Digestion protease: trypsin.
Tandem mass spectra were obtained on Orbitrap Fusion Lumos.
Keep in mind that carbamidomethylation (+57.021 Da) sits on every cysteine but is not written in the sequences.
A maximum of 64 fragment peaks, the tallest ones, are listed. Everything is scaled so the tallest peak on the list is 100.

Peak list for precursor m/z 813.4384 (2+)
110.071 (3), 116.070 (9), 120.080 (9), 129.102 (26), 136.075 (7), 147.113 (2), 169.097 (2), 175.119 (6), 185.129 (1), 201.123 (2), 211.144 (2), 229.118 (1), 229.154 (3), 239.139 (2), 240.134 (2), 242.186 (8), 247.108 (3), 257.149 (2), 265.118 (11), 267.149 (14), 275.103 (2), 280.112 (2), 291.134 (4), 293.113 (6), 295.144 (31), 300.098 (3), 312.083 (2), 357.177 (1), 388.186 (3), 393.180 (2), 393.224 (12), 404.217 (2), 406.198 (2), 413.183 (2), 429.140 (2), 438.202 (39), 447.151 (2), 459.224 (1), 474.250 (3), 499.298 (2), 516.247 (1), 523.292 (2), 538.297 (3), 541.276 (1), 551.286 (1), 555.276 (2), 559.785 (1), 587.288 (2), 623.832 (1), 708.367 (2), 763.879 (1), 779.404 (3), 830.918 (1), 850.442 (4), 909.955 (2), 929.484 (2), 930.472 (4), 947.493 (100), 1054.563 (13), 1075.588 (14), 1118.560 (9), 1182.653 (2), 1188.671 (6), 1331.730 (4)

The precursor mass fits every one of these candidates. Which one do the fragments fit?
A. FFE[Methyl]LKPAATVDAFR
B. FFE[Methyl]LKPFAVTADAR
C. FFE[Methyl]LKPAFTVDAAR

Answer: A

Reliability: 90%
Fragment annotation:
947.493 y9
438.202 b3
295.144 b2
1075.588 y10
267.149 a2
393.224 y3
120.080 imm F
242.186 LK internal
1188.671 y11
175.119 y1
291.134 FE[Methyl] internal
1331.730 y12
930.472 y9-NH3
850.442 y8
538.297 y10 2+
229.154 E[Methyl]L-CO internal
474.250 y9 2+
779.404 y7
708.367 y6
929.484 y9-H2O
240.134 PAA internal
404.217 FE[Methyl]L internal
257.149 E[Methyl]L internal
201.123 TV internal
169.097 PA internal
523.292 a4
239.139 E[Methyl]L-H2O internal
555.276 PAATVD internal
551.286 b4